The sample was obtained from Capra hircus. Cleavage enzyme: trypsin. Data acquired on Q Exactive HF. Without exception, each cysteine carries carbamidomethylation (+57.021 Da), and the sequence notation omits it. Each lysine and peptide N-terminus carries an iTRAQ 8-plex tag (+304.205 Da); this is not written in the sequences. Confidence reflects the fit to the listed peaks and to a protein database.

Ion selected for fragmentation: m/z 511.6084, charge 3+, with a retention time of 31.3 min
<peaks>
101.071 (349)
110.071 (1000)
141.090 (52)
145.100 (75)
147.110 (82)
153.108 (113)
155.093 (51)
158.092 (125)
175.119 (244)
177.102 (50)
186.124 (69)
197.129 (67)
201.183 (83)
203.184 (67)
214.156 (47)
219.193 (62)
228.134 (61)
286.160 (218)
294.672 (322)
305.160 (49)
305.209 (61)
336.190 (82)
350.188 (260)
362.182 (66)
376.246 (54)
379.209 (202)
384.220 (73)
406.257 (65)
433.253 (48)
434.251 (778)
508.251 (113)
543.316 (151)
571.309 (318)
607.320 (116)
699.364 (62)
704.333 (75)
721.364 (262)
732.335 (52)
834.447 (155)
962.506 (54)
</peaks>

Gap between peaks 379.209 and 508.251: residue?
Observed difference: 129.042. Matching residue: glutamate (E). Residue mass: 129.043.

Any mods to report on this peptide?
None.

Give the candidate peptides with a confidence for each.
EHQINVEGFR 99%

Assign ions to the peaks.
175.119: y1, 379.209: y3, 508.251: y4, 607.320: y5, 721.364: y6, 834.447: y7, 962.506: y8, 434.251: b1, 571.309: b2, 286.160: b2 2+, 350.188: b3 2+, 158.092: y1-NH3, 305.160: y2-NH3, 362.182: y3-NH3, 704.333: y6-NH3, 406.257: a1, 543.316: a2, 228.134: int. IN, 101.071: imm(Q), 110.071: imm(H)

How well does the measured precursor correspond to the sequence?
Compared with the calculated m/z (511.6089), the error amounts to -1.1 ppm.

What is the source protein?
Interferon-induced 35 kDa protein (A0A8C2PHZ9), residues 109 to 118 (not unique: other genes encoding it, 1).